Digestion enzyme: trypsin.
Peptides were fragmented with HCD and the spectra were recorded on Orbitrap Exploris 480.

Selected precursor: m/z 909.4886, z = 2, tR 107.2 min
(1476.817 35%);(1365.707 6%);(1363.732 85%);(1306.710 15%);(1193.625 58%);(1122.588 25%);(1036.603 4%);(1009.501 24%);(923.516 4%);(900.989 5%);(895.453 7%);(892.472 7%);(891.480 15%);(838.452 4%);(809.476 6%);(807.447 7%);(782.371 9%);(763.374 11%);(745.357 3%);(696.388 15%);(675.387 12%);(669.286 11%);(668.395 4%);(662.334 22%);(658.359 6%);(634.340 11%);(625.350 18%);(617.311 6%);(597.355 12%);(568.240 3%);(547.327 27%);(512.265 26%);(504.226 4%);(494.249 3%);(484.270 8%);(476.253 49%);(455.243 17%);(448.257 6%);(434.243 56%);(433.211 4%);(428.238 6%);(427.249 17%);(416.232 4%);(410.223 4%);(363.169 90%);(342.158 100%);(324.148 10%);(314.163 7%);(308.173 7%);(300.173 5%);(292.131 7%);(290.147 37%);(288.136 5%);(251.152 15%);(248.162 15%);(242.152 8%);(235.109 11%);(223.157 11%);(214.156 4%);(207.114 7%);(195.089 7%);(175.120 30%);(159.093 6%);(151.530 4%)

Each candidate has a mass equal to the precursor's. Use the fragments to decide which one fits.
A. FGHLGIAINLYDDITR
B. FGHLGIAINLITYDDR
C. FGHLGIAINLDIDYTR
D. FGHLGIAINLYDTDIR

B
Match counts for b and y ions: 18 for A, 21 for B, 18 for C and 18 for D.

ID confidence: 0.99
What each peak is:
  175.120 y1
  195.089 int GH
  223.157 int HL-CO
  242.152 int GIA
  251.152 int HL
  290.147 y2
  308.173 int GHL
  314.163 a3
  324.148 b3-H2O
  342.158 b3
  427.249 a4
  455.243 b4
  484.270 a5
  494.249 b5-H2O
  512.265 b5
  568.240 y4
  597.355 a6
  625.350 b6
  668.395 a7
  669.286 y5
  696.388 b7
  782.371 y6
  807.447 y14^2
  809.476 b8
  895.453 y7
  923.516 b9
  1009.501 y8
  1036.603 b10
  1122.588 y9
  1193.625 y10
  1306.710 y11
  1363.732 y12
  1476.817 y13